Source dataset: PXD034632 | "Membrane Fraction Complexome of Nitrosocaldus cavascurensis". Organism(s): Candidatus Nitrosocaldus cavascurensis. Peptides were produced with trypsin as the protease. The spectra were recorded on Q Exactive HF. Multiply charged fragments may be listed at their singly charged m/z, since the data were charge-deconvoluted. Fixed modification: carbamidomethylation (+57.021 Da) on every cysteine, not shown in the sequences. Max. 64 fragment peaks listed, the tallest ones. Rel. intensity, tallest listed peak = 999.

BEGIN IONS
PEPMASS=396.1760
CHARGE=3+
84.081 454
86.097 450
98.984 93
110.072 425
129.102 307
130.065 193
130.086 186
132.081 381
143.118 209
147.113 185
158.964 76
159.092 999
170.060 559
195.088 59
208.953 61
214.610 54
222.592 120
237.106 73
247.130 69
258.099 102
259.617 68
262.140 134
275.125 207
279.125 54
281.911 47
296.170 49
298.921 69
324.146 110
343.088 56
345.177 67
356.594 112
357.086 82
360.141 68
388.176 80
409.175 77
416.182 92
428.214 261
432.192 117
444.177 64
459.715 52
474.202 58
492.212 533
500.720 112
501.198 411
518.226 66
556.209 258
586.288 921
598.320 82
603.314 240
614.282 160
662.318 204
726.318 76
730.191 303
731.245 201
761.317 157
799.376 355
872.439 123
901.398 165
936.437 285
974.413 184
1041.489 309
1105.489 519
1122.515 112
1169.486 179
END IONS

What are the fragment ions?
84.081 (immonium K-NH3); 86.097 (immonium L/I); 110.072 (immonium H); 129.102 (y1-H2O); 130.086 (y1-NH3); 147.113 (y1); 159.092 (immonium W); 259.617 (b4++); 262.140 (y2); 324.146 (b2); 345.177 (y3-CH4SO); 409.175 (y3); 432.192 (y7++); 492.212 (y8-NH3++); 500.720 (y8++); 518.226 (b4); 556.209 (y4); 662.318 (y6-CH4SO); 726.318 (y6); 799.376 (y7-CH4SO); 936.437 (y8-CH4SO)

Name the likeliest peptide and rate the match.
WHHGIM[Oxidation]M[Oxidation]DK, 99%

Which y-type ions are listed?
y1, y2, y3, y4, y6, y7 and y8.

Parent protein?
Peptide/opine/nickel ABC uptake transporter, substrate-binding protein (NCAV_0776, A0A2K5AQR5), residues 484 to 492.